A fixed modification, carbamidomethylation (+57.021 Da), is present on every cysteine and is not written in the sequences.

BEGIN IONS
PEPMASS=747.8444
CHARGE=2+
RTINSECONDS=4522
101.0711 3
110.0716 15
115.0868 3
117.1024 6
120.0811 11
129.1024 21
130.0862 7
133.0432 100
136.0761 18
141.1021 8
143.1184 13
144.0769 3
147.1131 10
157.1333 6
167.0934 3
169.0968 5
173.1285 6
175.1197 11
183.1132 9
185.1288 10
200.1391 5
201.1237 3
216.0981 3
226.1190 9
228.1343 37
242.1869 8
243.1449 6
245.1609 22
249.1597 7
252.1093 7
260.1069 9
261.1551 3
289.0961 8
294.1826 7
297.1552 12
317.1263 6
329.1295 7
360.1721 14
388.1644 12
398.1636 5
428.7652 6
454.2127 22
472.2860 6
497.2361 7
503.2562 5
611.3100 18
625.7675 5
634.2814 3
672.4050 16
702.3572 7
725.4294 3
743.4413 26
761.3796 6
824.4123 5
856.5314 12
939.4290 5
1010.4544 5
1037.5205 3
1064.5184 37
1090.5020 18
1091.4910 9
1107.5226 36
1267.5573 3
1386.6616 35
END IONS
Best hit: AGVCPADN[Deamidated]VRCFK
Chance of being right: 60%
Not ruled out: AGVCPADNVR[Deamidated]CFK - 30%
The peaks do not settle the modification site.
Annotated peaks (best match):
a2 101.0711
immonium F 120.0811
y1-H2O 129.1024
y1-NH3 130.0862
immonium C(cam) 133.0432
y1 147.1131
a3 200.1391
b3 228.1343
y2 294.1826
int(GVC) 317.1263
int(CPA) 329.1295
a4 360.1721
b4 388.1644
y3 454.2127
y10-NH3++ 625.7675
y10++ 634.2814
y6 824.4123
y7 939.4290
y9-NH3 1090.5020
y9 1107.5226
y10 1267.5573

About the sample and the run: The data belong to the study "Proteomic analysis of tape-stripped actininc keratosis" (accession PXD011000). Sample origin: Homo sapiens. The study evaluates tape stripping of the stratum corneum as a non-invasive way to profile the skin proteome in actinic keratosis. Tape strips from lesional and normal skin of five patients were analysed by label-free LC-MS/MS, each in two technical replicate injections. Sample conditions: material: skin stratum corneum (tape strip); clinical group: normal skin. Protease for the digest: trypsin. The mass spectrometer used was Q Exactive, with HCD as the fragmentation method.